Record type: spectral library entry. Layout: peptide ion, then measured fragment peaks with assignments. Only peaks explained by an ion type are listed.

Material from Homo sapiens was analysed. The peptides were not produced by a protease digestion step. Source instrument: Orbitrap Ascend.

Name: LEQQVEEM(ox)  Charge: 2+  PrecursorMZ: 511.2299
> 166.053(100) = y1
> 201.123(3) = int VE-CO
> 215.139(36) = a2
> 229.118(8) = int VE
> 231.098(2) = y2-CH4SO
> 240.098(22) = int EQ-H2O
> 241.082(6) = int EE-H2O
> 243.134(28) = b2
> 257.125(22) = int QQ
> 258.109(6) = int EQ
> 259.093(6) = int EE
> 277.085(72) = y2-H2O
> 295.096(25) = y2
> 339.167(15) = int QVE-H2O
> 340.152(4) = int VEE-H2O
> 353.182(2) = b3-H2O
> 356.193(8) = int QQV
> 357.176(3) = int QVE
> 358.161(4) = int VEE
> 368.156(11) = int EQQ-H2O
> 371.193(18) = b3
> 386.168(9) = int EQQ
> 406.128(52) = y3-H2O
> 424.139(8) = y3
> 481.239(4) = b4-H2O
> 482.226(4) = b4-NH3
> 485.235(6) = int EQQV
> 486.223(2) = int QVEE
> 499.252(35) = b4
> 505.197(5) = y4-H2O
> 523.207(8) = y4
> 570.323(6) = a5
> 580.309(6) = b5-H2O
> 581.295(8) = b5-NH3
> 598.321(20) = b5
> 633.256(2) = y5-H2O
> 651.265(2) = y5
> 709.353(3) = b6-H2O
> 710.341(3) = b6-NH3
> 727.360(10) = b6
> 761.314(3) = y6-H2O
> 779.325(3) = y6
> 838.398(3) = b7-H2O
> 856.402(3) = b7
Posterior probability: 0.99

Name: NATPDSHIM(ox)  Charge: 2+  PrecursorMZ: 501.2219
> 110.071(12) = imm. H
> 158.093(15) = a2
> 166.054(23) = y1
> 169.061(11) = b2-NH3
> 173.092(5) = int AT
> 186.087(14) = b2
> 279.138(11) = y2
> 287.136(11) = b3
> 358.158(27) = y6++
> 399.678(7) = y7-H2O++
> 416.197(8) = y3
> 437.180(7) = int PDSH
> 503.229(20) = y4
> 550.262(21) = int PDSHI
> 618.254(7) = y5
> 651.312(13) = y6-CH4SO
> 715.308(100) = y6
> 816.359(37) = y7
Posterior probability: 0.99